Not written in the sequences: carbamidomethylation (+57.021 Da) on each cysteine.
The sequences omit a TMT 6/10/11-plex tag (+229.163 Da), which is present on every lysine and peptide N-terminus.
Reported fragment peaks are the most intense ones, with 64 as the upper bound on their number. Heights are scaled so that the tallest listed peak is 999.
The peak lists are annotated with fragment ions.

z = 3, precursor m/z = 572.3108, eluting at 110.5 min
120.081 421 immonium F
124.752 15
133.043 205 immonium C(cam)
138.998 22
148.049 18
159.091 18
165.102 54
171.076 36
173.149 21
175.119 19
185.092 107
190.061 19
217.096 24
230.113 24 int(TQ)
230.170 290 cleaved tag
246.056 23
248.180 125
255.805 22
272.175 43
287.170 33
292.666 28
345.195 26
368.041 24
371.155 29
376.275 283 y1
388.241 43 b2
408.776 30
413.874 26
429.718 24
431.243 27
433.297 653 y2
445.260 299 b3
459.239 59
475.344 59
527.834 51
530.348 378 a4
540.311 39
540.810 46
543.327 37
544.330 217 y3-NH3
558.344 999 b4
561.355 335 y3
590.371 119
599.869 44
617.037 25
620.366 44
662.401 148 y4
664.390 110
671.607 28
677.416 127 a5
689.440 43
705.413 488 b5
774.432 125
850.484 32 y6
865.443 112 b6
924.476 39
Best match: GTGLFCSTTQGK
Confidence: 0.99
Modified residues: only the fixed ones; Calculated mass: 1713.9126 Da; Precursor error: -1.2 ppm; Matched intensity: 75%; Bonds covered: 9 of 11; Source protein: Alpha-mannosidase 2 (MAN2A1, Q16706); Residues: 1083-1094; Taxon: Homo sapiens; Residues the ladder does not order: G1-T2, S7-T8

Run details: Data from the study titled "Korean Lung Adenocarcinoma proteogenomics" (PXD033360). The sample was obtained from Homo sapiens. Experimental condition: material: lung tissue; clinical group: never-smoker lung adenocarcinoma without EGFR or ALK alteration; extract: tryptic peptides, high-pH reversed-phase fraction, global proteome; fraction: 12. The peptides result from digestion with trypsin. Mass spectrometer Q Exactive, fragmentation HCD.